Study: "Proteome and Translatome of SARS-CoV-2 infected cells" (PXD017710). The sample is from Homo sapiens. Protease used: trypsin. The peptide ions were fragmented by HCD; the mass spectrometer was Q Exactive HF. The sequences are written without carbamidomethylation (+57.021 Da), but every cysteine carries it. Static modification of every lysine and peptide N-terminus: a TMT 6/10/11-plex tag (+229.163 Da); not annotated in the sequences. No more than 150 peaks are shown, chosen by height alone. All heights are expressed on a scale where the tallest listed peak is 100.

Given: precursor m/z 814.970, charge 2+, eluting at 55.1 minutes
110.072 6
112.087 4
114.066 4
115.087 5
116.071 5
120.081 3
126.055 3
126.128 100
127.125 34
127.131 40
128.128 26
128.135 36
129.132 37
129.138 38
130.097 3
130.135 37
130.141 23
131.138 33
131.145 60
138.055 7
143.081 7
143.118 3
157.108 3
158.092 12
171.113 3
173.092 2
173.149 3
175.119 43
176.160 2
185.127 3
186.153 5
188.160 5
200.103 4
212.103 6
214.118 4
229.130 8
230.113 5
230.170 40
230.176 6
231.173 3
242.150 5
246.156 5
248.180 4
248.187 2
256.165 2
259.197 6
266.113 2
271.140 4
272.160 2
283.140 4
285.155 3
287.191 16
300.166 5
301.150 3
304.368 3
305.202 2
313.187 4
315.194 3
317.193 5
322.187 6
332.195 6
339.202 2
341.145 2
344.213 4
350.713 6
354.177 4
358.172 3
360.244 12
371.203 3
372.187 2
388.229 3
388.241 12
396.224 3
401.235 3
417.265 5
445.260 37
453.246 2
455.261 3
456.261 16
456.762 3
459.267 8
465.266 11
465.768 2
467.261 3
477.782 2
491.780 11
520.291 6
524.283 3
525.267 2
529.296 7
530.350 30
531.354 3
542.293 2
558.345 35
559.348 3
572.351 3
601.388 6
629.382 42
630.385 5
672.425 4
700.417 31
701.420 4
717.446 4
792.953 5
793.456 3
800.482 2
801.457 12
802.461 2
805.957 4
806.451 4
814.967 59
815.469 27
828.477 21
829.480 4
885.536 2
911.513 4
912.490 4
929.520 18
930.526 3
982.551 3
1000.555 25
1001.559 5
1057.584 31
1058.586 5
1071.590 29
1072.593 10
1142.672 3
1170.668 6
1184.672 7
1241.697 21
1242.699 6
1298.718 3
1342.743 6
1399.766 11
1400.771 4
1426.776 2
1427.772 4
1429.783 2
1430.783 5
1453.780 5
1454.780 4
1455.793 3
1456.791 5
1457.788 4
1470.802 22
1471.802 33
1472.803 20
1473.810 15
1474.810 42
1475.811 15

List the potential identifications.
GTGIAAQTAGIAAAAR
ID confidence: 0.99
Lower-ranked matches: n/a

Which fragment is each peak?
175.12: y1 | 246.16: y2 | 317.19: y3 | 388.23: y4 | 459.27: y5 | 572.35: y6 | 801.46: y9 | 401.24: y9++ | 465.27: y10++ | 1071.59: y12 | 1184.67: y13 | 1342.74: y15 | 287.19: b1 | 388.24: b2 | 445.26: b3 | 558.35: b4 | 629.38: b5 | 700.42: b6 | 828.48: b7 | 929.52: b8 | 1000.56: b9 | 1057.58: b10 | 1170.67: b11 | 1241.70: b12 | 157.11: y1-H2O | 158.09: y1-NH3 | 229.13: y2-NH3 | 300.17: y3-NH3 | 371.20: y4-NH3 | 456.26: y10-H2O++ | 491.78: y11-H2O++ | 911.51: b8-H2O | 912.49: b8-NH3 | 982.55: b9-H2O | 259.20: a1 | 360.24: a2 | 417.27: a3 | 530.35: a4 | 601.39: a5 | 672.43: a6 | 800.48: a7 | 1142.67: a11 | 805.96: parent-H2O++ | 806.45: parent-NH3++ | 814.97: parent++ | 115.09: int AA-CO | 143.08: int AA | 143.12: int GI-CO | 171.11: int GI | 173.09: int TA | 185.13: int IA | 200.10: int AQ | 212.10: int QT-H2O | 214.12: int AAA | 230.11: int QT | 242.15: int GIA | 256.17: int IAA | 271.14: int AAQ | 272.16: int TGI | 283.14: int AQT-H2O | 285.16: int AAAA | 301.15: int AQT | 313.19: int GIAA | 358.17: int QTAG | 372.19: int AAQT | 112.09: immonium R-NH3 | 230.17: cleaved tag | 126.13: tag reporter | 127.13: tag reporter | 127.13: tag reporter | 128.13: tag reporter | 128.14: tag reporter | 129.13: tag reporter | 129.14: tag reporter | 130.14: tag reporter | 130.14: tag reporter | 131.14: tag reporter | 131.15: tag reporter | 231.17: cleaved tag 13C | 456.76: y10-H2O++ 13C | 465.77: y10++ 13C | 531.35: a4 13C | 559.35: b4 13C | 630.39: b5 13C | 701.42: b6 13C | 802.46: y9 13C | 815.47: parent++ 13C | 829.48: b7 13C | 930.53: b8 13C | 1001.56: b9 13C | 1058.59: b10 13C | 1072.59: y12 13C | 1242.70: b12 13C

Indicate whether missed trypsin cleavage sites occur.
No, none.

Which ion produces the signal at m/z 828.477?
The peak at m/z 828.477 is assigned to b7, which represents the first 7 residues (GTGIAAQ), charge 1+.

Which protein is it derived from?
Small ribosomal subunit protein uS11m (MRPS11, P82912), residues 123 to 138.

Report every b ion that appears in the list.
b1, b2, b3, b4, b5, b6, b7, b8, b9, b10, b11 and b12.